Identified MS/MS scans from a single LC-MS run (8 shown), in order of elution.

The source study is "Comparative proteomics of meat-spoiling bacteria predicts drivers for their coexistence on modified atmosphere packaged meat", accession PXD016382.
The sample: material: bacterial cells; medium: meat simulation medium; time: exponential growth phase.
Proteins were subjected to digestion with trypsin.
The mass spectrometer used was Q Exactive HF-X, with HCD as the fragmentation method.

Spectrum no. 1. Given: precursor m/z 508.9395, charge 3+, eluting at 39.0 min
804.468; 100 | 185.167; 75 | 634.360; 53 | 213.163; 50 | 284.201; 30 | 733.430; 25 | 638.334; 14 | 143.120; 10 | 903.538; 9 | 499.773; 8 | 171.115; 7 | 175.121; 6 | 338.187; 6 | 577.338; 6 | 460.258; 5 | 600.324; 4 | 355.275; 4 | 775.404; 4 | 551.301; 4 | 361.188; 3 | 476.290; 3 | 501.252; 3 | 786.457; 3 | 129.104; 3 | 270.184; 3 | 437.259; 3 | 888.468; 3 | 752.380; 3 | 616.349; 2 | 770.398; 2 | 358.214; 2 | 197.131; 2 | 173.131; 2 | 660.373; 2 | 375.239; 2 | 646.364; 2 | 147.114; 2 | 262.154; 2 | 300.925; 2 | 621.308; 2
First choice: SIHYVSTVSNVYR (90%)
Chemical formula: C68H105N19O21 | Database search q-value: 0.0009
Annotation:
- a2, 173.131
- y1, 175.121
- b3, 338.187
- y3, 437.259
- b4, 501.252
- y4, 551.301
- b5, 600.324
- y5-NH3, 621.308
- y5, 638.334
- b7-H2O, 770.398
Likely co-fragmented peptide: IVAVGTTSIR/2 at m/z 508.82, with b2 213.163, b3 284.201, y3 375.239, y4 476.290, y5 577.338, y6 634.360, y7 733.430, y8 804.468, y9 903.538

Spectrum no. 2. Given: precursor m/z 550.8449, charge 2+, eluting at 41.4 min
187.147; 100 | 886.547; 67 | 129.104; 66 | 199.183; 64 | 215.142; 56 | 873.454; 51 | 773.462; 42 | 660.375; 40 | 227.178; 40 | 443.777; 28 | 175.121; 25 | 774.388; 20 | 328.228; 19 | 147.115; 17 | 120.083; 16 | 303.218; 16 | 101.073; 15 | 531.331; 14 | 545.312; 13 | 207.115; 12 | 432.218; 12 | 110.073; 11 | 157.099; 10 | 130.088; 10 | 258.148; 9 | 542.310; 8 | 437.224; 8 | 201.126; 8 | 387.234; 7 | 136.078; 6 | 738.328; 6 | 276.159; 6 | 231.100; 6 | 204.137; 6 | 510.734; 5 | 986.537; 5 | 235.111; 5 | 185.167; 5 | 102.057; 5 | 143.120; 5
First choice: TILLEVEKR (99%)
Chemical formula: C49H89N13O15 | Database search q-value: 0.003 | Protein match: Large ribosomal subunit protein bL25 (rplY, A0AAW9JXA6)
Annotation:
- imm(E), 102.057
- y1, 175.121
- a2, 187.147
- int(IL-CO), 199.183
- b2, 215.142
- int(IL), 227.178
- int(EK), 258.148
- y2, 303.218
- b3, 328.228
- y6²⁺, 387.234
- y7²⁺, 443.777
- y4, 531.331
- y5, 660.375
- y6, 773.462
- y7, 886.547

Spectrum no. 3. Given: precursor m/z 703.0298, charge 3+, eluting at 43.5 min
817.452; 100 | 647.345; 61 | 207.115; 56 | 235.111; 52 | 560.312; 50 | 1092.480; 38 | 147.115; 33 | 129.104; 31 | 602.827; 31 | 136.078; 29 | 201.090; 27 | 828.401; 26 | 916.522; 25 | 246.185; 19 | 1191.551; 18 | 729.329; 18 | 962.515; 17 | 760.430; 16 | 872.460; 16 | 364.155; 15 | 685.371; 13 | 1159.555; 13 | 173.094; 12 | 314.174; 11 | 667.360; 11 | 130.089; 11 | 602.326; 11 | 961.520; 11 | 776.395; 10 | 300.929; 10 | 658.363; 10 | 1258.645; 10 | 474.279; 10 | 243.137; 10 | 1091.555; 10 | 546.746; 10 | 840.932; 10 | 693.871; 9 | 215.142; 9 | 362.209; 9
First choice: AYEPMKEGADVVGISPTGTGK (99%)
Chemical formula: C91H147N23O32S | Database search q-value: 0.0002 | Protein match: DEAD/DEAH box helicase (RAK27_08325, A0AAW9K1C6)
Annotation:
- y1-H2O, 129.104
- y1-NH3, 130.089
- imm(Y), 136.078
- y1, 147.115
- y4-NH3²⁺, 173.094
- a2, 207.115
- b2, 235.111
- int(DVV), 314.174
- y4, 362.209
- b3, 364.155
- b10²⁺, 546.746
- y6, 560.312
- y7, 647.345
- y8, 760.430
- y9, 817.452
- y18²⁺, 872.460
- y10, 916.522
- b10, 1092.480
- b11, 1191.551

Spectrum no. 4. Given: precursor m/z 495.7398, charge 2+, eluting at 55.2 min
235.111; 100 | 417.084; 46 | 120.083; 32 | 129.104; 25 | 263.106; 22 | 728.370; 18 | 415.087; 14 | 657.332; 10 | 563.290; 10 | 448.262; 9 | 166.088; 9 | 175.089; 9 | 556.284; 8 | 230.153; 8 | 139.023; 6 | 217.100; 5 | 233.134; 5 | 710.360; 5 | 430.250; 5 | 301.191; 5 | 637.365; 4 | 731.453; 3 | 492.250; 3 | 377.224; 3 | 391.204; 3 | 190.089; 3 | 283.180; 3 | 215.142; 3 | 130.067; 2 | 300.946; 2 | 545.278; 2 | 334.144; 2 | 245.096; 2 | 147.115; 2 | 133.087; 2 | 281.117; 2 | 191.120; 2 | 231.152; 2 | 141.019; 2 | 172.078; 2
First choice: DFATKFDF (99%)
Chemical formula: C48H63N9O14 | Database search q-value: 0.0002 | Protein match: ADP-dependent (S)-NAD(P)H-hydrate dehydratase (nnrD, A0AAW9K2G0)
Annotation:
- imm(F), 120.083
- y1, 166.088
- int(TK), 230.153
- a2, 235.111
- b2-H2O, 245.096
- b2, 263.106
- y2, 281.117
- int(ATK-H2O), 283.180
- int(ATK), 301.191
- b3, 334.144
- int(TKF), 377.224
- int(KFD), 391.204
- int(FATK), 448.262
- int(TKFD), 492.250
- b5-H2O, 545.278
- y4, 556.284
- b5, 563.290
- y5, 657.332
- b6, 710.360
- y6, 728.370

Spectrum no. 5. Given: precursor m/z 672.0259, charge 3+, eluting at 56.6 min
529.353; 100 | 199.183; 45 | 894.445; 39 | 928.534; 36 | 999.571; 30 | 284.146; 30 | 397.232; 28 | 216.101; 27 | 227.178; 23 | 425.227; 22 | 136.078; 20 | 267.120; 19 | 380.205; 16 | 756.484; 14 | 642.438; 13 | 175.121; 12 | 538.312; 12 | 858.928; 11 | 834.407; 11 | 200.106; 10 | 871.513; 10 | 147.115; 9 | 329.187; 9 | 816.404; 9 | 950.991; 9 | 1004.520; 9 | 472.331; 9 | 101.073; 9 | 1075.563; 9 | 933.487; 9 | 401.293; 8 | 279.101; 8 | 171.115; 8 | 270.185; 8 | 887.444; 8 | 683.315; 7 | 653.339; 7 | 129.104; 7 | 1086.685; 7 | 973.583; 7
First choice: ILAGEEHALEHYLDYLK (90%)
Chemical formula: C93H140N22O28 | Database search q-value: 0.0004 | Protein match: Oligopeptidase F (pepF, A0AAW9K0X3)
Annotation:
- y1-H2O, 129.104
- imm(Y), 136.078
- y1, 147.115
- a2, 199.183
- b2, 227.178
- y14²⁺, 858.928
- y15²⁺, 894.445
- y16²⁺, 950.991
Likely co-fragmented peptide: GLVAAVEAADAMVK/2 at m/z 672.87, with b2 171.115, b3 270.185, y9 933.487, y10 1004.520, y11 1075.563

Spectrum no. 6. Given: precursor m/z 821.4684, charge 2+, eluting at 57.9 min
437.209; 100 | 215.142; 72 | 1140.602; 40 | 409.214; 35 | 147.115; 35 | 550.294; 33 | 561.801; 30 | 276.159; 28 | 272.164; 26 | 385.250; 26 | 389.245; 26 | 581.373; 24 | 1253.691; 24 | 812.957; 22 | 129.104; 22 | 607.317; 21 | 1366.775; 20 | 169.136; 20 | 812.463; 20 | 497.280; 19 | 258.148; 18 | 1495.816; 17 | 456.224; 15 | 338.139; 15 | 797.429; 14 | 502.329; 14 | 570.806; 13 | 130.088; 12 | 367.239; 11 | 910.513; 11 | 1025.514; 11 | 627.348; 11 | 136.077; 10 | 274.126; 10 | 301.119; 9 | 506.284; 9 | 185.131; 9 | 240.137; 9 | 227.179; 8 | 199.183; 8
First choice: RPSDVLEITEILEK (99%)
Chemical formula: C72H124N18O25 | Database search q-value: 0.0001 | Protein match: Pyruvate kinase (pyk, A0AAW9JYQ7)
Annotation:
- y1-H2O, 129.104
- y1-NH3, 130.088
- y1, 147.115
- int(IL-CO), 199.183
- int(IT), 215.142
- int(IL), 227.179
- y2-H2O, 258.148
- y2, 276.159
- y3, 389.245
- b4, 456.224
- b9-H2O²⁺, 497.280
- y4, 502.329
- b9²⁺, 506.284
- b10-H2O²⁺, 561.801
- b10²⁺, 570.806
- b11²⁺, 627.348
- b7, 797.429
- precursor-H2O²⁺, 812.463
- precursor-NH3²⁺, 812.957
- b8, 910.513
- b10, 1140.602
- b11, 1253.691
- b12, 1366.775
- b13, 1495.816

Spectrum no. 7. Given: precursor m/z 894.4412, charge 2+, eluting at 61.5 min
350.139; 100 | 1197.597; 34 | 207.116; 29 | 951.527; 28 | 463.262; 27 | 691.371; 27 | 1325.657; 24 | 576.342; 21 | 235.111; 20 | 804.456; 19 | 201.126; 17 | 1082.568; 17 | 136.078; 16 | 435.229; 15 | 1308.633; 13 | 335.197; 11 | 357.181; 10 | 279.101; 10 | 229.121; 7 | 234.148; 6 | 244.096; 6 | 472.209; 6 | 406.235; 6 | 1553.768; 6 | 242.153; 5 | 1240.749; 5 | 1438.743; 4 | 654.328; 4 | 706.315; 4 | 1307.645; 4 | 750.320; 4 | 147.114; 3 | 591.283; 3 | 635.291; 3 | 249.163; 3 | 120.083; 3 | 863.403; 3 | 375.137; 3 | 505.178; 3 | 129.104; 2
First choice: AYDIQDMFIDIGATSK (99%)
Chemical formula: C79H122N18O27S | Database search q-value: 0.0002 | Protein match: M42 family metallopeptidase (RAK27_07355, A0AAW9JV50)
Annotation:
- imm(F), 120.083
- y1-H2O, 129.104
- imm(Y), 136.078
- y1, 147.114
- int(DI-CO), 201.126
- a2, 207.116
- int(DI), 229.121
- y2, 234.148
- b2, 235.111
- int(IQ), 242.153
- int(QD), 244.096
- int(YD), 279.101
- y3, 335.197
- b3, 350.139
- int(DIQ), 357.181
- int(QDM), 375.137
- y4, 406.235
- y5, 463.262
- int(DIQD), 472.209
- y6, 576.342
- b5, 591.283
- y12-H2O²⁺, 654.328
- y7, 691.371
- b6, 706.315
- y8, 804.456
- y9, 951.527
- y10, 1082.568
- y11, 1197.597
- y12-H2O, 1307.645
- y12-NH3, 1308.633
- y12, 1325.657
- y13, 1438.743
- y14, 1553.768

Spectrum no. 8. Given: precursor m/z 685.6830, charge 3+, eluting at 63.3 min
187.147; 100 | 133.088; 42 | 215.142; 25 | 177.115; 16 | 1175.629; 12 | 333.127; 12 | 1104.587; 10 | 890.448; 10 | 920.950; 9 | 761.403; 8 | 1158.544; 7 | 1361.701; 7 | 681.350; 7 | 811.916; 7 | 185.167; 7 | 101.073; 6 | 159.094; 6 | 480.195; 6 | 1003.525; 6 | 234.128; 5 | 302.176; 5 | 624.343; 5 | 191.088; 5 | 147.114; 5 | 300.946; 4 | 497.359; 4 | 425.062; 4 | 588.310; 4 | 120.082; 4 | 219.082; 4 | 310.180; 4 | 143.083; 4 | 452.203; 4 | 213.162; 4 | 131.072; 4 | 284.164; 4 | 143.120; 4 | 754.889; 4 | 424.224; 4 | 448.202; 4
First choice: TLSMNFWATIEHSLNYK (99%)
Chemical formula: C94H139N23O27S | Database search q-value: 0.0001
Annotation:
- imm(F), 120.082
- y1, 147.114
- imm(W), 159.094
- a2, 187.147
- int(SM-CO), 191.088
- b2, 215.142
- int(SM), 219.082
- b3-H2O, 284.164
- b3, 302.176
- y2, 310.180
- int(SMN), 333.127
- y3, 424.224
- int(NFW), 448.202
- int(SMNF), 480.195
- y10²⁺, 588.310
- y5, 624.343
- y11²⁺, 681.350
- y12²⁺, 754.889
- y6, 761.403
- y13²⁺, 811.916
- y7, 890.448
- y15²⁺, 920.950
- y8, 1003.525
- y9, 1104.587
- y10, 1175.629
- y11, 1361.701